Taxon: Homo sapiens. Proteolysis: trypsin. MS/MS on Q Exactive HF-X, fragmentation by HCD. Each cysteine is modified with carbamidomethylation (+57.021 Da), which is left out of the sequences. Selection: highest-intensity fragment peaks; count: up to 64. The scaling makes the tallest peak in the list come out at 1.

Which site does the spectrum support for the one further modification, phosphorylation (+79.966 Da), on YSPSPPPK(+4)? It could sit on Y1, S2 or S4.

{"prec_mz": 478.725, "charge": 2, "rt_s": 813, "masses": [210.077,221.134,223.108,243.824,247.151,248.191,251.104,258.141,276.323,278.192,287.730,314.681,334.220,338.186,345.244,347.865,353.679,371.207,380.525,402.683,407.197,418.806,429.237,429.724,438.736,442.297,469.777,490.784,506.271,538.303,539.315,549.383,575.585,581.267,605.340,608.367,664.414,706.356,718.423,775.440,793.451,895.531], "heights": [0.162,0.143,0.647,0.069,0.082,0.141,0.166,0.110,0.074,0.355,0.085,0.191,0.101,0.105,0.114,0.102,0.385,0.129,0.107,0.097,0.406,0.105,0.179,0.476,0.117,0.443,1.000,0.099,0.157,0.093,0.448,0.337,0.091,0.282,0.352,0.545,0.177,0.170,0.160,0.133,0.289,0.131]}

So it is S4: YSPS(ph)PPPK(+4). Ion(s) b(2) at 251.104, y(6)²⁺ at 353.679 and y(6) at 706.356: match for S4, no match for S2. The fragment evidence, b(2) at 251.104, y(6)²⁺ at 353.679 and y(6) at 706.356, agrees with S4 but not with Y1.

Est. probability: 0.99
Assignments: {"y(2)": 248.191, "y(3)": 345.244, "y(4)": 442.297, "y(6)": 706.356, "y(6)²⁺": 353.679, "b(2)": 251.104, "y(6)-H3PO4": 608.367, "a(2)": 223.108}